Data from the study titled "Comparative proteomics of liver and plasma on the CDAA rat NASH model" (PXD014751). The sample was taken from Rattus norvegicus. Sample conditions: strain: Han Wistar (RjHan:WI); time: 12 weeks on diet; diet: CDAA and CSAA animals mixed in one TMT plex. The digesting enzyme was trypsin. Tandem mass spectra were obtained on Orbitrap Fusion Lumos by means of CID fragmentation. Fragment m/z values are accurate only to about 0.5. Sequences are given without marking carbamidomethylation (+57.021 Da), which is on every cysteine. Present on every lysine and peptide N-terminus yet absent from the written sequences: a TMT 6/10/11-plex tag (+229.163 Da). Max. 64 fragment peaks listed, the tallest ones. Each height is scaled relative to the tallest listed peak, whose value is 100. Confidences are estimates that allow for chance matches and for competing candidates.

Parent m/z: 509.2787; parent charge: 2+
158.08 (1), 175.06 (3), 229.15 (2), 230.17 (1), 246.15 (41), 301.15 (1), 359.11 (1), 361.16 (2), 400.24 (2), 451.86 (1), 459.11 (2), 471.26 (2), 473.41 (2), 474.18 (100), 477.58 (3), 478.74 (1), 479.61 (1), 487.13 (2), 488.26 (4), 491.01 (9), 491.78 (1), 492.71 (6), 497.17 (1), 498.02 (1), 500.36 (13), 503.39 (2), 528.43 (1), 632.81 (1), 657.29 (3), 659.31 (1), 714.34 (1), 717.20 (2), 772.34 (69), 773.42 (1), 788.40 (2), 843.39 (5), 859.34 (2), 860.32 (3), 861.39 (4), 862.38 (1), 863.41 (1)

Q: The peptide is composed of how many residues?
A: Residue count: 8.

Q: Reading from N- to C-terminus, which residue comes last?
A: It is arginine (R).

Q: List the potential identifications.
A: AVAGEDAR
Match confidence: firm
Not ruled out: none

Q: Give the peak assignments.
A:
y1 175.06
y2 246.15
prec-H2O²⁺ 500.36
b5 657.29
b6 772.34
b6 13C 773.42
b7 843.39

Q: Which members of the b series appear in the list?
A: b5, b6 and b7.

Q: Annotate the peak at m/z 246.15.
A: m/z 246.15 represents y2, namely the last 2 residues (AR), charge 1+.